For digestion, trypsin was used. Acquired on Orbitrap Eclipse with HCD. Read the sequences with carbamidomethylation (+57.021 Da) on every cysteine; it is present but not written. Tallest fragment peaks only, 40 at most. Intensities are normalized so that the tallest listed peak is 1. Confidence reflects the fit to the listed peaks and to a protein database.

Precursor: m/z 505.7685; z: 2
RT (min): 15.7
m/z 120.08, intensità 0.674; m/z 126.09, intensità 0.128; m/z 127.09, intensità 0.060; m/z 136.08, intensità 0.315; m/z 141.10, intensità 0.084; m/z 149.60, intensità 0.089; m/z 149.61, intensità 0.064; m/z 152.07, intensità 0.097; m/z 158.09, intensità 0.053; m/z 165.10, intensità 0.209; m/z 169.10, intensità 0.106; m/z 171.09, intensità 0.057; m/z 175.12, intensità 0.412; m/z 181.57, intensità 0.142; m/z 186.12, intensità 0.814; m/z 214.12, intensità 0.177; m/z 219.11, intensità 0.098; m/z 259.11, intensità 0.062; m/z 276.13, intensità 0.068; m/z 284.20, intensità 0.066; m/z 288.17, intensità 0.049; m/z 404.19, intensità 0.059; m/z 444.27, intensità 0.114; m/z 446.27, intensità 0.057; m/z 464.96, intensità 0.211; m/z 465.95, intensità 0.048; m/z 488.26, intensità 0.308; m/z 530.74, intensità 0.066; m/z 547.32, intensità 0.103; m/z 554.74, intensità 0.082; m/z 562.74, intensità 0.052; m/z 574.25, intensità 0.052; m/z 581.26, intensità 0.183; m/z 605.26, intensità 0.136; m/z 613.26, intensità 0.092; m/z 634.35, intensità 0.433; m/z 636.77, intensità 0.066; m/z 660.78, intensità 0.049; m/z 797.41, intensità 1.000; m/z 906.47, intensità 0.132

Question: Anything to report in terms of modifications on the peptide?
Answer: Yes (acetylation on K6).

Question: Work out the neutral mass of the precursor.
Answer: It is 1009.522 Da, since (m/z − 1.00728) × 2 gives that value.

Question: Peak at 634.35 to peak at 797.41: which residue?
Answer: The gap amounts to 163.06; the matching residue is tyrosine (Y) at residue mass 163.06.

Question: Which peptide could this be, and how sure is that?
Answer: NVYSTK[Acetyl]TR
Match probability: 0.99
Alternative assignments: n/a

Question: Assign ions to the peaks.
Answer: y(1) 175.12, y(3) 446.27, y(4) 547.32, y(5) 634.35, y(6) 797.41, b(2) 214.12, y(1)-NH3 158.09, a(2) 186.12, imm. K(ac)-NH3 126.09, imm. Y 136.08

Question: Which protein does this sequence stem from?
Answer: Probable ATP-dependent kinase TDA10 (TDA10, P42938), residues 280 to 287.

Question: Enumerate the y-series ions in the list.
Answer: y1, y3, y4, y5 and y6.

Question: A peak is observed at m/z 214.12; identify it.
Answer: m/z 214.12, ion b(2), the first 2 residues (NV), charge 1+.